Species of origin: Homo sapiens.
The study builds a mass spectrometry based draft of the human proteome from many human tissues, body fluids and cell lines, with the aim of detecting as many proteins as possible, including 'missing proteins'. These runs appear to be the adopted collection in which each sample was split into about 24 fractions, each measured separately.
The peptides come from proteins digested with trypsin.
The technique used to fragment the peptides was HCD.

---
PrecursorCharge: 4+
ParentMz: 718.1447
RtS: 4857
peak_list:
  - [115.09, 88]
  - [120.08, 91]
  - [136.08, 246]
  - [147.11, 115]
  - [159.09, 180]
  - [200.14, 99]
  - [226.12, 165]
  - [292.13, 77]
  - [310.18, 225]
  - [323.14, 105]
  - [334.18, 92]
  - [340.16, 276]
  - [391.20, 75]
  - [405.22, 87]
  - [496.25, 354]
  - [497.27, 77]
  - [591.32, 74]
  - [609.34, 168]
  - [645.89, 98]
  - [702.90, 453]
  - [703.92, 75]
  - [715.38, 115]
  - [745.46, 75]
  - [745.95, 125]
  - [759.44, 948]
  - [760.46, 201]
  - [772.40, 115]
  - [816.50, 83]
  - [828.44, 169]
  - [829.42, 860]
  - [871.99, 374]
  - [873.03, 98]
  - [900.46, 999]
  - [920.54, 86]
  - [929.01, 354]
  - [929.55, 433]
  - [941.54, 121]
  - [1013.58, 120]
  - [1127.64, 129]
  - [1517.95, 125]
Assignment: VSEGKDVLLLVHNLPQNLAGYIWYK
ID confidence: 0.99
Mods: none | Precursor error: -1.4 ppm | Share of listed intensity explained: 73% | Order not fixed by the main ion series: V1-D6, V7-L8, L10-N13, P15-Q16
Ions assigned: 147.11 [y1], 310.18 [y2], 496.25 [y3], 609.34 [y4], 772.40 [y5], 829.42 [y6], 900.46 [y7], 1127.64 [y19^2], 828.44 [b8], 941.54 [b9], 702.90 [b13^2], 759.44 [b14^2], 871.99 [b16^2], 929.01 [b17^2], 226.12 [internal-PQ], 334.18 [internal-GYI], 340.16 [internal-PQN], 136.08 [Y immonium], 159.09 [W immonium]